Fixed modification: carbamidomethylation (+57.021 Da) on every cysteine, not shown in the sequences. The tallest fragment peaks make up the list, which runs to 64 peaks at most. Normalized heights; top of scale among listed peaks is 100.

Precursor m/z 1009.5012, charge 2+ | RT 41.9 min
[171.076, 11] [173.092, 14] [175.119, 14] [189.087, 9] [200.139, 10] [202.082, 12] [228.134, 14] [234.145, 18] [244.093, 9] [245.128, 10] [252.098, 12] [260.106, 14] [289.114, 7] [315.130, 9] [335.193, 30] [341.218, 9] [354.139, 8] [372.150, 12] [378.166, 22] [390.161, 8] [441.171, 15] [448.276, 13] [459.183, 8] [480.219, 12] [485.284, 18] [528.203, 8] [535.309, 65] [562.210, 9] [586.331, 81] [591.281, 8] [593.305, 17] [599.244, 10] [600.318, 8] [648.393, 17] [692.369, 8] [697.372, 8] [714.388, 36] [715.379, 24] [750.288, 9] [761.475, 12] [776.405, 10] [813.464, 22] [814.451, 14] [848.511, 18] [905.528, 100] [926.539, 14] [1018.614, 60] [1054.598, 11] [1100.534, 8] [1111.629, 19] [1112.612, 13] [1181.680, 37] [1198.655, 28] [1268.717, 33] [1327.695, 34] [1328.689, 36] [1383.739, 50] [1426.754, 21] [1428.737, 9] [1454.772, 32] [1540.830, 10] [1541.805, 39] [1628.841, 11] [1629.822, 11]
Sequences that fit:
1) STSGGSSADSYIGSLISLTSK (very high)
Theoretical neutral mass: 2016.9851 Da
Share of listed intensity explained: 49%
Bonds covered: 16 of 20
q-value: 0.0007
Order taken from the database: S1-T2, S3-G5, S20-K21
Peak identities:
| m/z | ion |
|---|---|
| 171.076 | b2-H2O |
| 189.087 | b2 |
| 202.082 | int SGG |
| 234.145 | y2 |
| 289.114 | int SGGS |
| 315.130 | b4-H2O |
| 335.193 | y3 |
| 372.150 | b5-H2O |
| 390.161 | b5 |
| 448.276 | y4 |
| 459.183 | b6-H2O |
| 535.309 | y5 |
| 648.393 | y6 |
| 692.369 | y13^2 |
| 750.288 | b9 |
| 761.475 | y7 |
| 848.511 | y8 |
| 905.528 | y9 |
| 1018.614 | y10 |
| 1181.680 | y11 |
| 1268.717 | y12 |
| 1383.739 | y13 |
| 1454.772 | y14 |
| 1541.805 | y15 |
| 1628.841 | y16 |

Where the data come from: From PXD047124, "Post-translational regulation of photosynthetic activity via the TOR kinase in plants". Taxonomy: Nicotiana benthamiana. Sample conditions: material: leaf; treatment: AZD-8055 (TOR inhibitor); dose: 10 µM. For digestion, trypsin was used. Instrument: Q Exactive; fragmentation: HCD.